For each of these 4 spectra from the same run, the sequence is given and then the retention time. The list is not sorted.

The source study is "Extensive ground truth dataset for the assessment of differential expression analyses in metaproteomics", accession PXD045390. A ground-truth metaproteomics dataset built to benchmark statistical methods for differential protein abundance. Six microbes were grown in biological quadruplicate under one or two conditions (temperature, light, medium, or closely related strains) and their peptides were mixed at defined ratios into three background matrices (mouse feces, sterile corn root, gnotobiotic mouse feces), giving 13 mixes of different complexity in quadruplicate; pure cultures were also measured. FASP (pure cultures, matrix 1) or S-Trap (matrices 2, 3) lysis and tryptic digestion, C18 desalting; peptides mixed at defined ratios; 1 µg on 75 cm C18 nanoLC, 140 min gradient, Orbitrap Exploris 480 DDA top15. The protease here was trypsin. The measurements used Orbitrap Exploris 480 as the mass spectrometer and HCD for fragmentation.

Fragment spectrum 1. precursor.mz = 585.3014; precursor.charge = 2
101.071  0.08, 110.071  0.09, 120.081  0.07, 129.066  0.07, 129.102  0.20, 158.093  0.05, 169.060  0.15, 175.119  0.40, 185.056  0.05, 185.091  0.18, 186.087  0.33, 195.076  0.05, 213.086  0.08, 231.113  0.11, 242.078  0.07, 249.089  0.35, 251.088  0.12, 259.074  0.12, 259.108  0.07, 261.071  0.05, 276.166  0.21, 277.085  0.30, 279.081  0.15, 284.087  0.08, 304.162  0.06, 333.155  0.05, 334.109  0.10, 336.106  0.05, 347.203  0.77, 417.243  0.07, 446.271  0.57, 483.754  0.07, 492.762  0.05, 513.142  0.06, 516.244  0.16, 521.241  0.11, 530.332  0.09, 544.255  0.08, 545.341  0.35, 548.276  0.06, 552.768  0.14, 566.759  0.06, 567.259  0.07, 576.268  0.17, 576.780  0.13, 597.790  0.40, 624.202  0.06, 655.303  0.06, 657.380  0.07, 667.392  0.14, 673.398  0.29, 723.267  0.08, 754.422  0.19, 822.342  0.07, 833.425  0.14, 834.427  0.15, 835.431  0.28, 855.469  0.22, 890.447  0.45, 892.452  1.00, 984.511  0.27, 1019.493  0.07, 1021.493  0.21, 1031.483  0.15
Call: GQETSHLLER (prob. 0.99)
Assignments:
- 101.07: imm(Q)
- 110.07: imm(H)
- 158.09: a(2)
- 169.06: b(2)-NH3
- 175.12: y(1)
- 186.09: b(2)
- 304.16: y(2)
- 417.24: y(3)
- 483.75: y(8)-H2O^2
- 492.76: y(8)^2
- 530.33: y(4)
- 548.28: y(9)-NH3^2
- 576.78: p-NH3^2
- 667.39: y(5)
- 754.42: y(6)
- 855.47: y(7)
- 984.51: y(8)
Likely interfering peptide: M(ox)EGC(cam)QVVATR, charge 2, m/z 583.77; its peaks: y(2) 276.17, b(2) 277.09, b(3) 334.11, y(3) 347.20, y(4) 446.27, y(5) 545.34, y(6) 673.40, y(8) 890.45, y(9) 1019.49
Elution time: 40.4 minutes

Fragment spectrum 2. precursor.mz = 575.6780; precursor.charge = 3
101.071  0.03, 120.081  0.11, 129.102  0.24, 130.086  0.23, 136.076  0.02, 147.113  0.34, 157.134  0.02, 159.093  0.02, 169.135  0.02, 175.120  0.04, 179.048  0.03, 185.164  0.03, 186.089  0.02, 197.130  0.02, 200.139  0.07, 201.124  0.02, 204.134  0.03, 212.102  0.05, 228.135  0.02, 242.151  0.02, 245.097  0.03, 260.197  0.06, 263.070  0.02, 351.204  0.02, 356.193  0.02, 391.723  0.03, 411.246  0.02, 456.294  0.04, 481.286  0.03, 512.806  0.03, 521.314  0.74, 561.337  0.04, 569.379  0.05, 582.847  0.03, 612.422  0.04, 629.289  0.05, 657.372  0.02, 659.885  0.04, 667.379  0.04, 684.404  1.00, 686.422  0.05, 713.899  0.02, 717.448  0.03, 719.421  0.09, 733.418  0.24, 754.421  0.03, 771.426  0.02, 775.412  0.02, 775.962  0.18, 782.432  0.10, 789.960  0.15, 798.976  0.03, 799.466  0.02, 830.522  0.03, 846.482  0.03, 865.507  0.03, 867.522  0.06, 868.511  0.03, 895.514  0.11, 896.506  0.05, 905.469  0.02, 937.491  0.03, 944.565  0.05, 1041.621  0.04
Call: RVISLDPNIRPGFIK (prob. 0.99)
Assignments:
- 120.08: b(2)-NH3^2
- 129.10: y(1)-H2O
- 130.09: y(1)-NH3
- 147.11: y(1)
- 200.14: int. NI-CO
- 201.12: int. IS
- 204.13: y(3)^2
- 212.10: int. PN
- 228.14: int. NI
- 260.20: y(2)
- 456.29: b(4)
- 481.29: int. PNIR
- 512.81: y(9)-NH3^2
- 521.31: y(9)^2
- 561.34: y(5)
- 569.38: b(5)
- 582.85: b(10)^2
- 659.89: b(12)^2
- 667.38: b(6)-NH3
- 684.40: b(6)
- 717.45: y(6)
- 733.42: b(13)^2
- 775.96: y(14)-H2O^2
- 789.96: b(14)^2
- 830.52: y(7)
- 944.57: y(8)
- 1041.62: y(9)
Elution time: 81.5 minutes

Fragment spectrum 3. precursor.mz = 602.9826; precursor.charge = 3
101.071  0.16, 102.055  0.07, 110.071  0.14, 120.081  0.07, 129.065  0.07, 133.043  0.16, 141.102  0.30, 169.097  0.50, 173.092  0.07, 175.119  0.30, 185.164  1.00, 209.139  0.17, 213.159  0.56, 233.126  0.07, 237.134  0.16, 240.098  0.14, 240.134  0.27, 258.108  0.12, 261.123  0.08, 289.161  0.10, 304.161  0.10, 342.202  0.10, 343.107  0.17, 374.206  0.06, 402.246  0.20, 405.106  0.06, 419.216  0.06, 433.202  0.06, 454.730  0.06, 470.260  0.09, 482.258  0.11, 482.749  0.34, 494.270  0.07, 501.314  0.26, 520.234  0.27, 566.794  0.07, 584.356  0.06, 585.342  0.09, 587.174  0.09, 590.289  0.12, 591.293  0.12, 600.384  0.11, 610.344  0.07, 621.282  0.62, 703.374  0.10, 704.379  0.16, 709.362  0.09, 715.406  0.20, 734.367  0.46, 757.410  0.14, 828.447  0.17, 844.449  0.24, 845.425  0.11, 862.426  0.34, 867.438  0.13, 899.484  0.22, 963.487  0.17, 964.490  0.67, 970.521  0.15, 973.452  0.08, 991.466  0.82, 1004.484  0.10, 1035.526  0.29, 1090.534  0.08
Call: HVGVTSQQAAAFQHLGR (prob. 0.99)
Assignments:
- 101.07: imm(Q)
- 110.07: imm(H)
- 120.08: imm(F)
- 175.12: y(1)
- 209.14: a(2)
- 237.13: b(2)
- 419.22: b(8)^2
- 454.73: b(9)^2
- 494.27: b(5)
- 610.34: y(5)
- 709.36: b(7)
- 757.41: y(6)
- 828.45: y(7)
- 899.48: y(8)
- 970.52: y(9)
Likely interfering peptide: LVEQLTSEER, charge 2, m/z 602.31; its peaks: b(2) 213.16, y(2) 304.16, b(3) 342.20, y(3) 433.20, b(4) 470.26, y(4) 520.23, y(5) 621.28, y(6) 734.37, y(7) 862.43, y(8) 991.47, y(9) 1090.53
Elution time: 55.9 minutes

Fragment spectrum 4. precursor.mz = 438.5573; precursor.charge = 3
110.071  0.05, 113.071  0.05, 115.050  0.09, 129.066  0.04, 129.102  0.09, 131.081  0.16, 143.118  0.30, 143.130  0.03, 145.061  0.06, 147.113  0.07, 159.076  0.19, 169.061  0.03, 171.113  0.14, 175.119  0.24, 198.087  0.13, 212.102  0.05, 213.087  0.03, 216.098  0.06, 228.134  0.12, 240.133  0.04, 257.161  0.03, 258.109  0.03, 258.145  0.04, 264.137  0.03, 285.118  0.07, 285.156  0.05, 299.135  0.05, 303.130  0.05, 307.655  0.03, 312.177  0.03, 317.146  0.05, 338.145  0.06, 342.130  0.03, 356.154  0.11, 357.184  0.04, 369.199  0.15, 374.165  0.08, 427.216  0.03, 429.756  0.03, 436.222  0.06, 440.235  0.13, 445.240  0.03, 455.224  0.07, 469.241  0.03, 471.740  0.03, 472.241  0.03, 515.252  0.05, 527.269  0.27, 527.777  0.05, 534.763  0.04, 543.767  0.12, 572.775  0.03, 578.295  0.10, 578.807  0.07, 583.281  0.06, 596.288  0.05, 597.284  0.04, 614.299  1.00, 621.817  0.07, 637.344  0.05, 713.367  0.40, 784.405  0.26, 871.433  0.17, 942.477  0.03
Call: GGLGSASAVSSAGHR (prob. 0.99)
Assignments:
- 110.07: imm(H)
- 115.05: b(2)
- 129.07: int. AG
- 131.08: int. SA-CO
- 143.12: int. GL-CO
- 145.06: int. GS
- 159.08: int. SA
- 171.11: int. GL
- 175.12: y(1)
- 198.09: int. GSA-H2O
- 216.10: int. GSA
- 228.13: b(3)
- 240.13: int. LGS-H2O
- 257.16: a(4)
- 258.15: int. LGS
- 264.14: y(5)^2
- 285.16: b(4)
- 303.13: int. GSAS
- 307.66: y(6)^2
- 312.18: y(2)
- 317.15: int. SASA
- 357.18: y(7)^2
- 369.20: y(3)
- 427.22: y(9)-H2O^2
- 436.22: y(9)^2
- 440.24: y(4)
- 471.74: y(10)^2
- 472.24: y(10)^2 isotope
- 515.25: y(11)^2
- 527.27: y(5)
- 534.76: y(12)-H2O^2
- 543.77: y(12)^2
- 583.28: b(8)-H2O
- 596.29: y(6)-H2O
- 614.30: y(6)
- 713.37: y(7)
- 784.41: y(8)
- 871.43: y(9)
- 942.48: y(10)
Elution time: 39.0 minutes